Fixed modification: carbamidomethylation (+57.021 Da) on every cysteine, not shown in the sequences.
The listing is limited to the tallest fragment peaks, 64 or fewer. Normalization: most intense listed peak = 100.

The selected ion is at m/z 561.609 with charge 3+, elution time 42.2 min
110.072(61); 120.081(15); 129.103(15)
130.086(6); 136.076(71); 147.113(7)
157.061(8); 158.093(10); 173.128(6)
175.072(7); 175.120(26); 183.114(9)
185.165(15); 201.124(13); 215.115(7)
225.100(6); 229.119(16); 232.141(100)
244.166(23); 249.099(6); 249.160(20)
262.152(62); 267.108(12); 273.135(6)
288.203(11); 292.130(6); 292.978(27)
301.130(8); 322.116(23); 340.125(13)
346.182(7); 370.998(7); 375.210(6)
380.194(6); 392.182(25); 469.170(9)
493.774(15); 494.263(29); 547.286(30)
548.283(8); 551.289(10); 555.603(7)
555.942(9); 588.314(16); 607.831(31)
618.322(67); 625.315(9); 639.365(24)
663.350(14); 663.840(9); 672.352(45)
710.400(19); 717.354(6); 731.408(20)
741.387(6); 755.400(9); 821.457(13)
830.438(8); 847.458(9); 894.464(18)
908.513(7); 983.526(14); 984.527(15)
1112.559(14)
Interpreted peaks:
175.12 y1
232.14 y2
588.31 y5
717.35 y6
830.44 y7
493.77 y8^2
551.29 y9^2
607.83 y10^2
672.35 y11^2
340.13 b3
469.17 b4
158.09 y1-NH3
215.12 y2-NH3
663.35 y11-H2O^2
663.84 y11-NH3^2
322.12 b3-H2O
175.07 a2
555.60 precursor-H2O^3
380.19 internal HEI
110.07 imm. H
555.94 precursor-H2O^3 M+1
Proposed sequence: SDHEIDRLELQN[Deamidated]GR
Probability: 0.95
Could also be: SDHEIDRLELQ[Deamidated]NGR 0.05
Modified residues: deamidation on N12
Chemical formula: C68H111N23O27
Cleavages seen: 9 of 13
Measured neutral mass: 1681.805 Da
Residues whose order the peaks leave open: S1-H3, L10-N12

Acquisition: The sample under study is from Homo sapiens. Fragmentation technique: HCD.